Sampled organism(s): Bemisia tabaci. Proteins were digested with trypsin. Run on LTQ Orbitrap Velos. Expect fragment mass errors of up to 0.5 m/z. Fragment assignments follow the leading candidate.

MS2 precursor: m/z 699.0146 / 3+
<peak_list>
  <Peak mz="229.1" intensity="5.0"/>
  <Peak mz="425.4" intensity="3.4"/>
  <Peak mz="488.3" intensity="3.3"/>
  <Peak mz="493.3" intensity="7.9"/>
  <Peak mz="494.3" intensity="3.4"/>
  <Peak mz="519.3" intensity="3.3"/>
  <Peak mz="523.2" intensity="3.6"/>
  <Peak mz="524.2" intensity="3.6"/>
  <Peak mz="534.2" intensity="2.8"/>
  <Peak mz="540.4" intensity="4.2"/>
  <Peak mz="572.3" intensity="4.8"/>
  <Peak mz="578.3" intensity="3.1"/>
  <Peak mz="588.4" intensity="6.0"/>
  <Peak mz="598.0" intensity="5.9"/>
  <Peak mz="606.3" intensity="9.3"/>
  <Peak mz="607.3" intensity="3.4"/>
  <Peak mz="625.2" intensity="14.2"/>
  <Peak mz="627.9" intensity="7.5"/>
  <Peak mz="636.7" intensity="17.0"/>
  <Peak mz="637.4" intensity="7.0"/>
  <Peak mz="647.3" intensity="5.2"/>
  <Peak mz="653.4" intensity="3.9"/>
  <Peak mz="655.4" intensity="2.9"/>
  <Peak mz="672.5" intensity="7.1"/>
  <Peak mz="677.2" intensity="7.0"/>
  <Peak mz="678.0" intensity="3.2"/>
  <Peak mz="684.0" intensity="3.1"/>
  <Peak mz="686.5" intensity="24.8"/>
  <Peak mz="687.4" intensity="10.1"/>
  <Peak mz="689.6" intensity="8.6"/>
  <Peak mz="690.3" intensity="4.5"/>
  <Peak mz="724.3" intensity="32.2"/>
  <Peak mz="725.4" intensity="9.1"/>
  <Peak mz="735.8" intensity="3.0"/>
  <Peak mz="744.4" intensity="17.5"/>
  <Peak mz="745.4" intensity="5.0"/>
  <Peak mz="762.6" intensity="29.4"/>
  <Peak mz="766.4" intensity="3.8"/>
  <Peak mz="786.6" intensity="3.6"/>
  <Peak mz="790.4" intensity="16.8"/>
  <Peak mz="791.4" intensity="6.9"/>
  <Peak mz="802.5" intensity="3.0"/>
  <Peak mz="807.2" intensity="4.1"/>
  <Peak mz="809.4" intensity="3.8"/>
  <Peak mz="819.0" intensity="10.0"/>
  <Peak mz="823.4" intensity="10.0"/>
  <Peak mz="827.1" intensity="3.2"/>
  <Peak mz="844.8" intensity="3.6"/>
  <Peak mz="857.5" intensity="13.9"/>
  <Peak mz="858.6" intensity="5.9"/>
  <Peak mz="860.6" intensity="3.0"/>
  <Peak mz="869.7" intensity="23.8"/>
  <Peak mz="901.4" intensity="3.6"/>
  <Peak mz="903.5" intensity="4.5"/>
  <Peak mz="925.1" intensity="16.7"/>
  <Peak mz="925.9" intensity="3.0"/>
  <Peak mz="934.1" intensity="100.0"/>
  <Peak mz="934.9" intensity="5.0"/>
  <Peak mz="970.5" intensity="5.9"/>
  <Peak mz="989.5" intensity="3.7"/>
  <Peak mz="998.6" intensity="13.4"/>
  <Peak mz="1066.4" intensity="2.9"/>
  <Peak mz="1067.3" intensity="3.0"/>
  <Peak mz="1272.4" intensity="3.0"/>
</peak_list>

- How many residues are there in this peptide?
  A total of 18 residues.

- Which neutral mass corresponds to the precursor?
  2094.022 Da [(m/z − 1.00728) × 3].

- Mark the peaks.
  524.2 -> y4; 625.2 -> y5; 724.3 -> y6; 823.4 -> y7; 1066.4 -> y9; 598.0 -> y10++; 647.3 -> y11++; 762.6 -> y13++; 819.0 -> y14++; 869.7 -> y15++; 934.1 -> y16++; 998.6 -> y17++; 229.1 -> b2; 802.5 -> b7; 901.4 -> b8; 636.7 -> b11++; 686.5 -> b12++; 735.8 -> b13++; 786.6 -> b14++; 925.1 -> y16-H2O++; 725.4 -> y6 M+1

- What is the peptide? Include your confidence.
  VEETLTEVKNEVVTVC[Methylthio]EK (very high, 99%)

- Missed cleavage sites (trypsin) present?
  1 in total, after K9.

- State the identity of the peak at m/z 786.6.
  The m/z 786.6 peak is b14++, meaning the first 14 residues (VEETLTEVKNEVVT), charge 2+.

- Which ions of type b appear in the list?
  b2, b7, b8, b11, b12, b13 and b14.

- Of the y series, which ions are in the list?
  y4, y5, y6, y7, y9, y10, y11, y13, y14, y15, y16 and y17.